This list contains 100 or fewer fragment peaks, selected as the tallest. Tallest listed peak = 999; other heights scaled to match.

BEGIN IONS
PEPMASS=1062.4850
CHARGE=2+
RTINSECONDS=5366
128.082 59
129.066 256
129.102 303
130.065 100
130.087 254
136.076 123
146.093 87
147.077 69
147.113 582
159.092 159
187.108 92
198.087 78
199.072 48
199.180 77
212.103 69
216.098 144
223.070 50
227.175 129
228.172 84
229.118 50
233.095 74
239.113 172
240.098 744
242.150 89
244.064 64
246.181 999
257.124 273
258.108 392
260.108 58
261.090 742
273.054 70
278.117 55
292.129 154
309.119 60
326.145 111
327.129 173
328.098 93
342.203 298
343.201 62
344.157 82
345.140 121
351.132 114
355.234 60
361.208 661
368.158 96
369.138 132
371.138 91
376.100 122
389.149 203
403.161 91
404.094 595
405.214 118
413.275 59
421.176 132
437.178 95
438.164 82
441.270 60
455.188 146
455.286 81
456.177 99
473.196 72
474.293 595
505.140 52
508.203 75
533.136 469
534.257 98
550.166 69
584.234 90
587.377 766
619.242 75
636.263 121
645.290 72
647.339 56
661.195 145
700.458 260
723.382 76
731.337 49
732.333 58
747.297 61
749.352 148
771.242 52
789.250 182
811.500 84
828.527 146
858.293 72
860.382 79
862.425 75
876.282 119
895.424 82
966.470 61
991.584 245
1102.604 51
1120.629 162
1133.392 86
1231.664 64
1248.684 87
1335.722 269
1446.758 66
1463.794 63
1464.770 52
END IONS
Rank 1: C(pyrocam)EMEQQSQEYQILLDVK
Match probability: 75%
Close rivals: anything else (confidence 25%)
Measured neutral mass: 2122.955 Da
What each peak is:
* 129.10 = y1-H2O
* 130.09 = y1-NH3
* 136.08 = Y immonium
* 147.11 = y1
* 198.09 = internal QS-H2O
* 199.18 = internal IL-CO
* 216.10 = internal QS
* 227.18 = internal IL
* 228.17 = y2-H2O
* 229.12 = internal LD
* 233.10 = internal EM-CO
* 240.10 = internal EQ-H2O
* 242.15 = internal QI
* 246.18 = y2
* 257.12 = internal QQ
* 258.11 = internal EQ
* 261.09 = internal EM
* 273.05 = b2
* 292.13 = internal YQ
* 326.15 = internal QQS-H2O
* 327.13 = internal SQE-H2O
* 342.20 = internal LLD
* 343.20 = y3-H2O
* 344.16 = internal QQS
* 345.14 = internal SQE
* 355.23 = internal QIL
* 361.21 = y3
* 371.14 = internal MEQ-H2O
* 376.10 = a3
* 389.15 = internal MEQ
* 404.09 = b3
* 405.21 = internal YQI
* 441.27 = internal LLDV
* 455.29 = internal ILLD
* 473.20 = internal EQQS
* 474.29 = y4
* 505.14 = a4
* 508.20 = internal SQEY
* 533.14 = b4
* 534.26 = internal EYQI
* 587.38 = y5
* 661.20 = b5
* 700.46 = y6
* 723.38 = y12-H2O^2+
* 771.24 = b6-H2O
* 789.25 = b6
* 811.50 = y7-NH3
* 828.53 = y7
* 876.28 = b7
* 991.58 = y8
* 1102.60 = y9-H2O
* 1120.63 = y9
* 1133.39 = b9
* 1231.66 = y10-NH3
* 1248.68 = y10
* 1335.72 = y11
* 1446.76 = y12-NH3

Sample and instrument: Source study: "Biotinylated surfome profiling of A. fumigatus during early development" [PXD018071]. Sample origin: Aspergillus fumigatus CEA10. Conditions of this sample: strain: CEA10; extract: SDS buffer extract. Digestion of the proteins employed trypsin. Data were collected on Q Exactive HF.